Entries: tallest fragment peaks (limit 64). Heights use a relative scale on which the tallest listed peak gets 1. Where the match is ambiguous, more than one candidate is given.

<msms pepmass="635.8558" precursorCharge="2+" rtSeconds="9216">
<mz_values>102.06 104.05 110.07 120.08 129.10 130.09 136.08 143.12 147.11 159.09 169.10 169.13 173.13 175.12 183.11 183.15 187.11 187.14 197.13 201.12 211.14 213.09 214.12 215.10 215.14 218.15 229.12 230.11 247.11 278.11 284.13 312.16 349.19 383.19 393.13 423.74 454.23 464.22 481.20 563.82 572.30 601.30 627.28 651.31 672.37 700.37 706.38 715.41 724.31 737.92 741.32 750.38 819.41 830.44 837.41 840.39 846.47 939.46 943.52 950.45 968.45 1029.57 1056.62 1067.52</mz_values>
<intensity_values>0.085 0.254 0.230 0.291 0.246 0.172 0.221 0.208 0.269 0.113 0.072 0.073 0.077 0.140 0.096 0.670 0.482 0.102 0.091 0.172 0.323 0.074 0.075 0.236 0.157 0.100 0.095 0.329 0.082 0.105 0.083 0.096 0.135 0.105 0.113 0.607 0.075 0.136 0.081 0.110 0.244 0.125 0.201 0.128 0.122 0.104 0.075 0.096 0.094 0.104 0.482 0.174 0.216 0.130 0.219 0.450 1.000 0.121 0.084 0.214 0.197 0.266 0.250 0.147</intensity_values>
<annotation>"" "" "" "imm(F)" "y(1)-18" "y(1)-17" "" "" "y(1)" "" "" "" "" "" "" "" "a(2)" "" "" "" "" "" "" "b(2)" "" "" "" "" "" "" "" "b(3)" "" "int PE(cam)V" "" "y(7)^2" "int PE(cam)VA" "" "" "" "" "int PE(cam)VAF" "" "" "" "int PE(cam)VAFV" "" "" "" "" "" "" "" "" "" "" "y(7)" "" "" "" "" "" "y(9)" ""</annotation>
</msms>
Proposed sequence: DVPLPE(cam)VAFVK [outside chance]
Measured neutral mass: 1269.697 Da

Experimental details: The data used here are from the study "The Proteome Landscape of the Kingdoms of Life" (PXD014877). Sample conditions: organism: Gallus gallus; fraction: high-pH fraction 7. For digestion, trypsin was used. Instrument: Q Exactive (fragmentation by HCD).